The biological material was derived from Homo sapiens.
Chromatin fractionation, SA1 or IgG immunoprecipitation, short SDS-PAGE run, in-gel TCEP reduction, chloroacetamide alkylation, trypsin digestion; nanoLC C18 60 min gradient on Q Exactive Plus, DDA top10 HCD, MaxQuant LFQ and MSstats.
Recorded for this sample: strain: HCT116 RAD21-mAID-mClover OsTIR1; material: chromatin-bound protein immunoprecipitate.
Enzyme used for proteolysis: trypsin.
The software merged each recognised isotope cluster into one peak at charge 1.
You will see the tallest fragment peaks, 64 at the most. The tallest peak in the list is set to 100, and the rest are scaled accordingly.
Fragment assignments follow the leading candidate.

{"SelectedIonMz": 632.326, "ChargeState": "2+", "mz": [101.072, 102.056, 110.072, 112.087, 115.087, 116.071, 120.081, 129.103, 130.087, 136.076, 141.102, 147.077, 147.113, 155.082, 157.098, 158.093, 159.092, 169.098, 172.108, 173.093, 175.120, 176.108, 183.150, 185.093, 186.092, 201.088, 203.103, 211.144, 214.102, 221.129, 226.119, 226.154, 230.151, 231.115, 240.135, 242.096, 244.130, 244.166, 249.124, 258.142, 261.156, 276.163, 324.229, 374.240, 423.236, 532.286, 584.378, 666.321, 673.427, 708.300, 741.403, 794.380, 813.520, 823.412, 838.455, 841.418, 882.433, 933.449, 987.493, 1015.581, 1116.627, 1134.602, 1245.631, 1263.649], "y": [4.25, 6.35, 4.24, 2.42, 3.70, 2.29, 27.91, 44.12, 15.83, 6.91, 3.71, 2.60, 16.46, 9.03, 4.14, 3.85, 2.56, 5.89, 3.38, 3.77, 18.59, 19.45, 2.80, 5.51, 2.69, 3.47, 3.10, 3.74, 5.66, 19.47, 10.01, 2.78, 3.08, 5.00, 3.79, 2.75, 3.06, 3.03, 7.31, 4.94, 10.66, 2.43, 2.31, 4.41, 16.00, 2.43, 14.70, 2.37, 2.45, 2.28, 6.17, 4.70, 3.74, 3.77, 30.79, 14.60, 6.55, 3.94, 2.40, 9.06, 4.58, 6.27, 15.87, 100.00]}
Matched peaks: {"175.120": "y1+ +R", "276.163": "y2+ +T", "423.236": "y3+ +F", "666.321": "y5+ +QD", "794.380": "y6+ +Q", "532.286": "y8++ +LR", "1134.602": "y9+ +A", "201.088": "b2+ +EA", "841.418": "b7+", "158.093": "y1-NH3+", "933.449": "y7-NH3+", "823.412": "b7-H2O+", "102.056": "a1+", "173.093": "a2+", "1263.649": "precursor+", "101.072": "imm. Q", "112.087": "imm. R-NH3", "120.081": "imm. F"}
Best hit: EALRQQDFTR
Confidence: 99%
Theoretical neutral mass: 1262.6367 Da
Share of listed intensity explained: 39%
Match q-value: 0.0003
Protein match: Periodic tryptophan protein 2 homolog (PWP2, Q15269)
Residues: 752-761